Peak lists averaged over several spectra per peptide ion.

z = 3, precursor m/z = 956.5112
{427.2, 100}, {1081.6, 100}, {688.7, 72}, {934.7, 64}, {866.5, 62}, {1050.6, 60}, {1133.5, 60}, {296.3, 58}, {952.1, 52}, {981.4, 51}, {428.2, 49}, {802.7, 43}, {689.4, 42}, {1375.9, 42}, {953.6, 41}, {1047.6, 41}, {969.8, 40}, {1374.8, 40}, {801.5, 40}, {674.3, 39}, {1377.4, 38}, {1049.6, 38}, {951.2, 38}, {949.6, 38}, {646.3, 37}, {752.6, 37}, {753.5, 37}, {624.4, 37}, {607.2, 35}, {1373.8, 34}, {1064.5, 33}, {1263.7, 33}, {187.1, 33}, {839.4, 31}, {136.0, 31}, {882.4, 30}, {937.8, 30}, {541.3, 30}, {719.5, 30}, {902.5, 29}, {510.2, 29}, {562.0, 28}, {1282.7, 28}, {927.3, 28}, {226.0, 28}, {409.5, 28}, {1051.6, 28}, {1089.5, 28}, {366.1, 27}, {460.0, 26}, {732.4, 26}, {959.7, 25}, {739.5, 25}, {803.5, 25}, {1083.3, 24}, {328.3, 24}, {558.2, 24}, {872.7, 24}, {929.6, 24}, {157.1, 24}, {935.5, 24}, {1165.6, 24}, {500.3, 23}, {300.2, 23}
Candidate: VTLVN[+0.9840]PQISPDLSEPNLTFIYVPPGR
Reliability: strong, 85%
Lower-ranked matches: n/a
Calculated mass: 2866.5117 Da
Matched intensity: 23%
Backbone bonds with an ion: 7 of 25
Peaks accounted for:
{427.2, 100} (?), {1081.6, 100} (b_20-H2O++), {688.7, 72} (?), {934.7, 64} (?), {866.5, 62} (b_8+), {1050.6, 60} (b_10+), {1133.5, 60} (?), {296.3, 58} (?), {952.1, 52} (?), {981.4, 51} (?), {428.2, 49} (?), {802.7, 43} (?), {689.4, 42} (?), {1375.9, 42} (?), {953.6, 41} (b_9+), {1047.6, 41} (?), {969.8, 40} (?), {1374.8, 40} (?), {801.5, 40} (y_7+), {674.3, 39} (?), {1377.4, 38} (?), {1049.6, 38} (y_9+), {951.2, 38} (?), {949.6, 38} (?), {646.3, 37} (?), {752.6, 37} (?), {753.5, 37} (?), {624.4, 37} (?), {607.2, 35} (?), {1373.8, 34} (y_12+), {1064.5, 33} (?), {1263.7, 33} (?), {187.1, 33} (?), {839.4, 31} (?), {136.0, 31} (Imm-Y), {882.4, 30} (?), {937.8, 30} (?), {541.3, 30} (?), {719.5, 30} (?), {902.5, 29} (?), {510.2, 29} (b_5-H2O+), {562.0, 28} (?), {1282.7, 28} (?), {927.3, 28} (?), {226.0, 28} (?), {409.5, 28} (?), {1051.6, 28} (b_10+ isotope), {1089.5, 28} (?), {366.1, 27} (?), {460.0, 26} (?), {732.4, 26} (?), {959.7, 25} (?), {739.5, 25} (?), {803.5, 25} (?), {1083.3, 24} (?), {328.3, 24} (?), {558.2, 24} (?), {872.7, 24} (?), {929.6, 24} (?), {157.1, 24} (y_1-H2O+), {935.5, 24} (b_9-H2O+), {1165.6, 24} (b_11+), {500.3, 23} (a_5+), {300.2, 23} (?)

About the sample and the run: The biological material was derived from Escherichia coli. The fragments were produced by HCD. Fragments were measured at unit resolution, so match them within 0.5 m/z.